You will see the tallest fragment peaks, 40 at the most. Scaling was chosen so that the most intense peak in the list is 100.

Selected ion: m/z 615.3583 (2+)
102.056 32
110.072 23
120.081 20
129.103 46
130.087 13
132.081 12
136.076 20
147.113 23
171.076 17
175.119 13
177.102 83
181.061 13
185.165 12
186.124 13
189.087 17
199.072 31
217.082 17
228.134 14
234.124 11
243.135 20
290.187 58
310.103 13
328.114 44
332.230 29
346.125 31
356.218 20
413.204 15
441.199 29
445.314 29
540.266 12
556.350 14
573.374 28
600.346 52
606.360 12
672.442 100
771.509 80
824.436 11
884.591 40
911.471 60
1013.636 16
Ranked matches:
#1 ESELVVQIGKK | confident
Precursor error: -0.5 ppm | Explained intensity: 60% | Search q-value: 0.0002 | Organism: Clostridioides difficile | Neutral mass: 1228.702 Da | Stretches of unproven order: E1-S2, G9-K10
Peak labels: 102.056 a1 | 129.103 y1-18 | 130.087 y1-17 | 147.113 y1 | 186.124 GK internal | 189.087 a2 | 199.072 b2-18 | 217.082 b2 | 228.134 VQ internal | 243.135 EL internal | 328.114 b3-18 | 332.230 y3 | 346.125 b3 | 441.199 b4-18 | 445.314 y4 | 540.266 b5-18 | 556.350 y5-17 | 573.374 y5 | 606.360 prec-18^2 | 672.442 y6 | 771.509 y7 | 884.591 y8 | 1013.636 y9

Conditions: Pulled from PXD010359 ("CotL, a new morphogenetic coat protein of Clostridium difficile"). The origin of the sample is Clostridioides difficile 630. The sample: strain: 630; material: spores; extract: total spore proteins, urea 8 M. Protease used: trypsin. MS/MS on Q Exactive HF, fragmentation by HCD.